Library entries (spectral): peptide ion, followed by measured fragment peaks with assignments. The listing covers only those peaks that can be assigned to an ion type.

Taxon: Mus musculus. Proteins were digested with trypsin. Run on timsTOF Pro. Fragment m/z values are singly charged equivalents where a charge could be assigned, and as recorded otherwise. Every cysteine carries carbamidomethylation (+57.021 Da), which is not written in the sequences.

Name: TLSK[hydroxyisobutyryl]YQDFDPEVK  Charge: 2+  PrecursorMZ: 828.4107
{472.275, 5.3} <y(4)>
{498.295, 1.5} <b(4)-H2O>
{849.394, 2.3} <y(7)>
{977.457, 3.9} <y(8)>
{1140.518, 5.2} <y(9)>
{1184.549, 1.9} <b(9)>
{1354.652, 1.5} <y(10)>
{1441.681, 6.1} <y(11)>
{1655.811, 100.0} <precursor>
Certainty: highly likely, 90%